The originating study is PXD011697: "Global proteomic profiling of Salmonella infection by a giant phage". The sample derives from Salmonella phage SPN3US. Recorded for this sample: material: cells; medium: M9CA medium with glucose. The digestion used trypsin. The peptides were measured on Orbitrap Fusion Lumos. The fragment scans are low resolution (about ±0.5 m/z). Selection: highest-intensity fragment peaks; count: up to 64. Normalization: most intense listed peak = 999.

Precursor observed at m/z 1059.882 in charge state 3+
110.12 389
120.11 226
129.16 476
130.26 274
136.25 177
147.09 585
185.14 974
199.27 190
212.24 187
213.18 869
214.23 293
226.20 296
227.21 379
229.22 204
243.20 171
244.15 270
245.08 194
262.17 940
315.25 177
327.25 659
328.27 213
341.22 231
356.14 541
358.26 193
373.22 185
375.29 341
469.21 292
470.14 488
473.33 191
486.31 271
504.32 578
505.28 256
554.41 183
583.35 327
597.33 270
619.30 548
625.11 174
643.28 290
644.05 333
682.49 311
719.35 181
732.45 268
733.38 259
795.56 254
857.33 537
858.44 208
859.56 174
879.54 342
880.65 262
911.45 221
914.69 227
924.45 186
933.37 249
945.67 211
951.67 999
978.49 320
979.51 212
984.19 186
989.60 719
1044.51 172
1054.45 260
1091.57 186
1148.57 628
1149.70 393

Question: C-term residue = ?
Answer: That is lysine (K).

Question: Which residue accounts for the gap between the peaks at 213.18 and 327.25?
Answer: A residue mass of 114.04, that of asparagine (N), matches the observed gap of 114.07.

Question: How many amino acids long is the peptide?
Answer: It has 28 residues.

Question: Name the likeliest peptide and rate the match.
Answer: LVNPEELKQDAIDAVEQHGIVFIDEIDK - 0.99

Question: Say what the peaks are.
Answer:
mz,ion
147.09,y1 +K
262.17,y2 +D
375.29,y3 +I
504.32,y4 +E
619.30,y5 +D
732.45,y6 +I
879.54,y7 +F
978.49,y8 +V
1091.57,y9 +I
1148.57,y10 +G
857.33,y15(2+)
914.69,y16(2+) +D
213.18,b2 +LV
327.25,b3 +N
682.49,b6 +PEE
1044.51,b19(2+)
129.16,y1-H2O
244.15,y2-H2O
358.26,y3-NH3
486.31,y4-H2O
185.14,a2
110.12,imm H
120.11,imm F
505.28,y4 M+1
979.51,y8 M+1
1149.70,y10 M+1

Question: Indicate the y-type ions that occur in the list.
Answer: y1, y2, y3, y4, y5, y6, y7, y8, y9, y10, y15 and y16.